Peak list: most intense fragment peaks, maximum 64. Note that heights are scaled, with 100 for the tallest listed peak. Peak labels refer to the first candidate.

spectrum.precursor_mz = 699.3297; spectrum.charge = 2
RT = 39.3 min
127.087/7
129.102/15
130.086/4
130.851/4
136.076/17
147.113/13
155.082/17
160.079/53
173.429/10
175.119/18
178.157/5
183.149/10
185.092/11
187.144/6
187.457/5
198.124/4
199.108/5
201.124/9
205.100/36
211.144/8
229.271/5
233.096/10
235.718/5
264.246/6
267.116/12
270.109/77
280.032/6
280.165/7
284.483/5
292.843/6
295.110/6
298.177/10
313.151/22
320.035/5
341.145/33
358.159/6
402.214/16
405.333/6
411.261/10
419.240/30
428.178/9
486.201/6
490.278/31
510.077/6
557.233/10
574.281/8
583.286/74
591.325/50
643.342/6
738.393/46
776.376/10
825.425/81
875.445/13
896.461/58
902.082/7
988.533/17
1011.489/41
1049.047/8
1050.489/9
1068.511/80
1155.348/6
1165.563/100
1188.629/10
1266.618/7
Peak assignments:
  127.087 int PG-CO
  155.082 int PG
  175.119 y1
  199.108 int TP
  205.100 a2
  233.096 b2
  270.109 int PGD
  341.145 int PGDA
  402.214 y3-NH3
  419.240 y3
  428.178 int PGDAS
  490.278 y4
  574.281 y11-H2O^2
  583.286 y11^2
  591.325 y5
  738.393 y6
  825.425 y7
  896.461 y8
  1011.489 y9
  1068.511 y10
  1165.563 y11
  1266.618 y12
Best hit: MTPGDASFTAPFR, 0.99
Molecular formula: C62H92N16O19S
Theoretical neutral mass: 1396.6445 Da
Precursor mass error: +0.2 ppm
Cleavages seen: 11 of 12
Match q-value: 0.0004
Protein: Protein arginine N-methyltransferase domain-containing protein (BVRB_002700, A0A0J8B8C4)
Residues: 257-269
Order not shown by the fragments: P11-F12
Further peaks fit a co-eluting peptide: LPSILVDEASVQK (2+), giving y1 147.113, b2 211.144, b3 298.177, b4 411.261, y7 776.376, y8 875.445, y9 988.533

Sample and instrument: Digest: trypsin. Acquired on Orbitrap Fusion with HCD.